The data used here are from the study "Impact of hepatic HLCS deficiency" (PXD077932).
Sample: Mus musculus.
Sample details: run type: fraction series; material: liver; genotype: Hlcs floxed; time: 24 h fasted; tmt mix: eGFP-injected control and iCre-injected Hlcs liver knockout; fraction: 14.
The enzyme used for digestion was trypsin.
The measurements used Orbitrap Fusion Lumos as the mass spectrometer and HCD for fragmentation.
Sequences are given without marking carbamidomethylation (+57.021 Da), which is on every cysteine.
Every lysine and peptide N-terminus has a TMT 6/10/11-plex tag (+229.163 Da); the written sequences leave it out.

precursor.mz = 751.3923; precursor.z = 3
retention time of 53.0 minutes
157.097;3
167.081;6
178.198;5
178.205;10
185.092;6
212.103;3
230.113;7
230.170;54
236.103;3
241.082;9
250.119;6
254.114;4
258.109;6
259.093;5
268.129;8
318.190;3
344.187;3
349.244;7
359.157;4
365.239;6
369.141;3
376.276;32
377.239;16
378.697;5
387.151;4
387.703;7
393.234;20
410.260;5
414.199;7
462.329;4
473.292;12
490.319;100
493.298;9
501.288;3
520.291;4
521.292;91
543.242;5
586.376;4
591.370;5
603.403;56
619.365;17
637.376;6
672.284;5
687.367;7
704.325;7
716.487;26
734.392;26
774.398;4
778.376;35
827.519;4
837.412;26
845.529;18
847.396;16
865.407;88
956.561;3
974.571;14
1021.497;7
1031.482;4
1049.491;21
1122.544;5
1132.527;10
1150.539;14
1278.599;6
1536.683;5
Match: YQPCSPSTQEELINK (prob. 99%)
Molecular formula: C92[13C]8H160N22[15N]2O32S | Precursor mass error: -0.4 ppm | Intensity explained: 82% | Cleavages seen: 12 of 14 | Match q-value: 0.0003 | Protein: Elongation factor G, mitochondrial (Gfm1, Q8K0D5) | Species: Mus musculus | Observed mass: 2251.155 Da
Peak annotations:
- internal SP-CO, 157.097
- internal SP-H2O, 167.081
- internal SP, 185.092
- internal TQ-H2O, 212.103
- internal TQ, 230.113
- whole tag, 230.170
- internal EE-H2O, 241.082
- internal QE, 258.109
- internal EE, 259.093
- internal TQE, 359.157
- a1, 365.239
- internal QEE-H2O, 369.141
- y1, 376.276
- internal QEE, 387.151
- b1, 393.234
- internal PSTQ, 414.199
- y2-NH3, 473.292
- y2, 490.319
- a2, 493.298
- b2, 521.292
- internal PSTQE, 543.242
- y3-NH3, 586.376
- y3, 603.403
- internal PSTQEE, 672.284
- y4, 716.487
- b4, 778.376
- y5-H2O, 827.519
- a5, 837.412
- y5, 845.529
- b5-H2O, 847.396
- b5, 865.407
- y6-H2O, 956.561
- y6, 974.571
- a7, 1021.497
- b7-H2O, 1031.482
- b7, 1049.491
- a8, 1122.544
- b8-H2O, 1132.527
- b8, 1150.539
- b9, 1278.599
- b11, 1536.683